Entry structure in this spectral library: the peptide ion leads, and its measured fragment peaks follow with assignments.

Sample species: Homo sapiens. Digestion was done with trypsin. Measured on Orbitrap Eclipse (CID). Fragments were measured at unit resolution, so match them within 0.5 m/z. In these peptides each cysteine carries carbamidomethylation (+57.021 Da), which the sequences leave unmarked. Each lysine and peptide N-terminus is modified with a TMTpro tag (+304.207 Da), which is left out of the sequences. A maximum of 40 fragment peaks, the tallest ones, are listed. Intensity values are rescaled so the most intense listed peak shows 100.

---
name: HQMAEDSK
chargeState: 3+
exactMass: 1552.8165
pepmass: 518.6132
x: [281.00, 285.72, 337.25, 351.20, 386.72, 433.27, 437.29, 442.29, 443.18, 450.51, 451.36, 452.36, 494.12, 497.23, 498.26, 502.34, 503.12, 506.47, 507.10, 508.72, 509.39, 512.62, 538.37, 539.42, 543.42, 547.69, 552.35, 556.76, 570.35, 653.35, 654.38, 687.00, 697.00, 698.01, 699.16, 700.04, 701.22, 782.38, 783.32, 853.47]
int: [11, 42, 7, 42, 67, 7, 7, 26, 6, 8, 100, 9, 17, 25, 8, 9, 12, 13, 12, 42, 12, 24, 46, 9, 10, 6, 27, 8, 9, 48, 9, 9, 13, 9, 13, 21, 8, 31, 7, 25]
annotation: [null, "b2++", null, "b3++", "b4++", "y1-H2O", null, "b1", "b1 isotope", null, "y1", "y1 isotope", null, null, null, null, null, null, null, "b6++", null, "p-H2O+++", "y2", "y2 isotope", "b7-H2O++", "y7-H2O++", "b2-H2O or b7++", "y7++", "b2", "y3", "y3 isotope", null, null, null, null, null, null, "y4", "y4 isotope", "y5"]
Confidence: 0.99

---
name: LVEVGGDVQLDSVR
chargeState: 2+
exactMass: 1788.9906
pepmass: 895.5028
x: [361.25, 418.31, 517.39, 646.41, 745.49, 748.50, 802.50, 814.47, 816.47, 817.45, 851.43, 859.57, 860.31, 862.54, 863.38, 864.20, 867.54, 868.65, 872.43, 873.67, 874.76, 875.57, 877.49, 878.54, 886.55, 915.27, 974.61, 1045.56, 1046.53, 1073.64, 1144.61, 1262.72, 1264.77, 1273.67, 1372.75, 1373.78, 1429.81, 1633.88, 1634.81, 1660.91]
int: [16, 27, 19, 29, 30, 15, 10, 12, 58, 15, 14, 9, 10, 12, 25, 15, 17, 9, 26, 19, 13, 39, 22, 10, 12, 18, 45, 41, 10, 11, 20, 19, 15, 37, 42, 10, 32, 100, 42, 12]
annotation: ["y3", "b1", "b2", "b3", "b4", null, "b5", null, "y7", "y7 isotope", null, "b6", null, null, null, null, null, null, null, null, null, null, null, null, "p-H2O++", null, "b7", "y10", "y10 isotope", "b8", "y11", null, null, "y12", "y13", "y13 isotope", "b11", null, null, null]
Confidence: 0.99